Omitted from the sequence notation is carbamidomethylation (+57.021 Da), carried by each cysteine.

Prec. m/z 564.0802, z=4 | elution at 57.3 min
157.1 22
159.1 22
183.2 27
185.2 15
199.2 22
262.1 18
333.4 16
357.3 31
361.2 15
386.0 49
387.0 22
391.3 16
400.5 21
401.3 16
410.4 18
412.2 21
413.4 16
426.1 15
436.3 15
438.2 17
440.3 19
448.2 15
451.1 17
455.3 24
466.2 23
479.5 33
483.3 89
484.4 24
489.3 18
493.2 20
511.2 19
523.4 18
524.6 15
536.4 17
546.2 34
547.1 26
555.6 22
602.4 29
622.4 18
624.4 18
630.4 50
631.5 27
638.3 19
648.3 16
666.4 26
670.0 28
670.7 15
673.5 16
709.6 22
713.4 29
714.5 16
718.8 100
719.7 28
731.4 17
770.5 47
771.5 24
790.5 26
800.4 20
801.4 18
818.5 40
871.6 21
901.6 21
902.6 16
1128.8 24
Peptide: RSPAAFTSPPIGTVTPALKLTK (high)
Mods: none
Formula: C103H173N27O29
Mass error: +1.1 ppm
Bonds covered: 12 of 21
Protein match: Polymerase delta-interacting protein 3 (Poldip3, Q8BG81)
Matched peaks: 361.2 y3, 386.0 y7²⁺, 412.2 b4, 436.3 y8²⁺, 455.3 a5, 466.2 b5-NH3, 479.5 y14³⁺, 483.3 b5, 484.4 b5 isotope, 489.3 y4, 602.4 y5 or a6, 630.4 b6, 631.5 b6 isotope, 670.0 y13²⁺, 673.5 y6, 713.4 b7-H2O, 718.8 y14²⁺, 731.4 b7, 770.5 y7, 771.5 y7 isotope, 790.5 a8, 800.4 b8-H2O, 818.5 b8, 871.6 y8, 1128.8 y11

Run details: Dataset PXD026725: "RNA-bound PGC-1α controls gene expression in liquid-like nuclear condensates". The sample originates from Mus musculus. Protease: trypsin. MS2 resolution: low (0.5 m/z tolerance).